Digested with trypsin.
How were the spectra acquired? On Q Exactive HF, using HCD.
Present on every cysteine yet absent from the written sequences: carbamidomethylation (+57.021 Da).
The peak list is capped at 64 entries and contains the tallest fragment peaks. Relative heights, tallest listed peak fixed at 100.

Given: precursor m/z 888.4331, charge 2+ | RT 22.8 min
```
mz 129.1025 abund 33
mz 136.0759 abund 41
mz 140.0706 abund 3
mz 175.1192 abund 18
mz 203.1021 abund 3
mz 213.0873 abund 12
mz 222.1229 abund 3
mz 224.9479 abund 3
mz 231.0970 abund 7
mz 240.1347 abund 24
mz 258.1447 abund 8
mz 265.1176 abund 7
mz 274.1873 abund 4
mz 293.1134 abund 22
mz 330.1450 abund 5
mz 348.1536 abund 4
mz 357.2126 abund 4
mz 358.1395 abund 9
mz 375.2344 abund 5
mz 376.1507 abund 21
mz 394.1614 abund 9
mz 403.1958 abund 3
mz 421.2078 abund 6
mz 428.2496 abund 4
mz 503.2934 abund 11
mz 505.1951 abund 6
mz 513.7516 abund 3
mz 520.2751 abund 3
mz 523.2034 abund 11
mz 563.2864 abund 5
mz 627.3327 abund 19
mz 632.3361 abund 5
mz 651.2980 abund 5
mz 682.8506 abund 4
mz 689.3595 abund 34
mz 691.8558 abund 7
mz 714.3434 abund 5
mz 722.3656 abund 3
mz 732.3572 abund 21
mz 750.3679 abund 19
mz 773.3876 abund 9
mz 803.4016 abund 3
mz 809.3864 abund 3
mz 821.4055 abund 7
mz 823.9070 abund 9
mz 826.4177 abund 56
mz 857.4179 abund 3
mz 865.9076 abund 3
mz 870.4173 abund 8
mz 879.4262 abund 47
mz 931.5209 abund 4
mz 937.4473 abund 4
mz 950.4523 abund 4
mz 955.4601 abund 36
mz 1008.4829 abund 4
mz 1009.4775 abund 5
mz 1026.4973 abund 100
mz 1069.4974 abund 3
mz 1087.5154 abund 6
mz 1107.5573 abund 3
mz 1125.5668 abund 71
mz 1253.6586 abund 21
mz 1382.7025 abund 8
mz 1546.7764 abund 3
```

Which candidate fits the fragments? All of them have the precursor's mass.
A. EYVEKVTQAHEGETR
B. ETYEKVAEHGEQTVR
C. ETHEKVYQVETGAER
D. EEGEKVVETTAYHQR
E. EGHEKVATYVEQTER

B fits best. Ion matches (b and y): 3 for A, 26 for B, 4 for C, 2 for D and 2 for E.

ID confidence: almost certain
What each peak is: 136.0759 [Y immonium], 175.1192 [y(1)], 203.1021 [a(2)], 213.0873 [b(2)-H2O], 231.0970 [b(2)], 240.1347 [internal EK-H2O], 258.1447 [internal EK], 265.1176 [internal TY], 274.1873 [y(2)], 293.1134 [internal YE], 357.2126 [internal EKV], 375.2344 [y(3)], 376.1507 [b(3)-H2O], 394.1614 [b(3)], 403.1958 [internal YEK-H2O], 421.2078 [internal YEK], 428.2496 [internal EKVA], 503.2934 [y(4)], 505.1951 [b(4)-H2O], 513.7516 [y(9) 2+], 520.2751 [internal YEKV], 523.2034 [b(4)], 563.2864 [y(10) 2+], 627.3327 [y(11) 2+], 632.3361 [y(5)], 651.2980 [b(5)], 682.8506 [y(12)-H2O 2+], 689.3595 [y(6)], 691.8558 [y(12) 2+], 732.3572 [b(6)-H2O], 750.3679 [b(6)], 773.3876 [y(13) 2+], 803.4016 [b(7)-H2O], 809.3864 [y(7)-NH3], 821.4055 [b(7)], 823.9070 [y(14) 2+], 826.4177 [y(7)], 879.4262 [p-H2O 2+], 937.4473 [y(8)-H2O], 950.4523 [b(8)], 955.4601 [y(8)], 1008.4829 [y(9)-H2O], 1009.4775 [y(9)-NH3], 1026.4973 [y(9)], 1069.4974 [b(9)-H2O], 1087.5154 [b(9)], 1107.5573 [y(10)-H2O], 1125.5668 [y(10)], 1253.6586 [y(11)], 1382.7025 [y(12)]